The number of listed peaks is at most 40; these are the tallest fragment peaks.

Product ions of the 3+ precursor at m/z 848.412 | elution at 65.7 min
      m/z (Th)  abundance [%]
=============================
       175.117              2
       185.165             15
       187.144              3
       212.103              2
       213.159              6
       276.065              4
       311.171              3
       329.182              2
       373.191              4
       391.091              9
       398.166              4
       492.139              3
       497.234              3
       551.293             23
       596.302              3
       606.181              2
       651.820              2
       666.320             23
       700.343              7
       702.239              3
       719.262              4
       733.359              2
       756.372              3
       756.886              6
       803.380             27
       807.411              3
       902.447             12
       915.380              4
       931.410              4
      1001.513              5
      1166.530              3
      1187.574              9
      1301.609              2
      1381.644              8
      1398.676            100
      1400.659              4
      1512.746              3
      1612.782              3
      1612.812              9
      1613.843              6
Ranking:
* VLC(+57.02)DDTNITLPNGEVVHN(+0.98)GTAFR [99%]
Calculated mass: 2542.2122 Da; Bonds covered: 13 of 22; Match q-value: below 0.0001; Protein's organism: Sordaria macrospora; Precursor neutral mass: 2542.214 Da
Peak annotations: y1 +R (175.12) | y5 (551.29) | y6 +N(+0.98) (666.32) | y7 +H (803.38) | y8 +V (902.45) | y9 +V (1001.51) | y11 +GE (1187.57) | y12 +N (1301.61) | y13 +P (1398.68) | y14++ +L (756.37) | y15 +T (1612.81) | b2 +VL (213.16) | b3 +C(+57.02) (373.19) | b8 (931.41) | y13-NH3 (1381.64) | a2 (185.17) | PN internal (212.10) | C(+57.02)D internal (276.07) | TNI-H2O internal (311.17) | TNI internal (329.18) | C(+57.02)DD internal (391.09) | PNGE internal (398.17) | C(+57.02)DDT internal (492.14) | PNGEV internal (497.23) | PNGEVV internal (596.30)

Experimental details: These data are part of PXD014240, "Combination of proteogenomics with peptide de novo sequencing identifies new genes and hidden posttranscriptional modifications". The specimen is from Sordaria macrospora. Sample conditions: strain: R19027 (wild type); genotype: wild type; genome: PRJNA391581; material: mycelium; time: 7 days; medium: BMM liquid medium; method: trypsin digestion, pH 8. The digest was prepared with trypsin.